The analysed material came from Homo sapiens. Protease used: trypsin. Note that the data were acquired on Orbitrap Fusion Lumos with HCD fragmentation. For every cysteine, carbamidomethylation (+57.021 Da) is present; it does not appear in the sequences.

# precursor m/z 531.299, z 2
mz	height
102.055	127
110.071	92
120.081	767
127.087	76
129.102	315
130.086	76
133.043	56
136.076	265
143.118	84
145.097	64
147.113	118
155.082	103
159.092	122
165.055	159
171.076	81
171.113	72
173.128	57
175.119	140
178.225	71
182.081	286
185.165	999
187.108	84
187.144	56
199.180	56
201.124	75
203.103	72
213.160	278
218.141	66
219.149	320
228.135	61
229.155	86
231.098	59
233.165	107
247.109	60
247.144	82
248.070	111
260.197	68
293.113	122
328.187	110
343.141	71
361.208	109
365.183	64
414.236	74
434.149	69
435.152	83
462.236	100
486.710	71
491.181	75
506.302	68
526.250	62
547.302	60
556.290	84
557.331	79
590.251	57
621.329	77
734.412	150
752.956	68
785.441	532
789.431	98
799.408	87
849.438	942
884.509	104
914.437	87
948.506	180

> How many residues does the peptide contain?
Residues: 9.

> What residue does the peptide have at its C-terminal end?
Lysine, K.

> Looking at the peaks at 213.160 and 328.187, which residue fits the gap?
Gap: 115.027 | Match: aspartate (D) | Residue mass: 115.027

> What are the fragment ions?
a2 = 185.165 | y7 = 849.438 | y7-CH4SO = 785.441 | y1-H2O = 129.102 | b2 = 213.160 | y8 = 948.506 | y6 = 734.412 | y1 = 147.113 | b3 = 328.187 | y8-CH4SO = 884.509 | y5-CH4SO = 557.331 | y5 = 621.329 | y1-NH3 = 130.086 | int(DLDM(ox)) = 491.181 | y4 = 506.302 | y2 = 260.197

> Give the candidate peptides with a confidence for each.
LVDLDM(ox)VLK
Estimated confidence: firm
Not ruled out: nothing close

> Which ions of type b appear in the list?
b2 and b3.

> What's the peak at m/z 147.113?
The peak at m/z 147.113 is the ion y1, which here means the last residue (K), charge 1+.

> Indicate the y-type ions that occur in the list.
y1, y2, y4, y5, y6, y7 and y8.

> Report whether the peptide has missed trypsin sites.
No, none.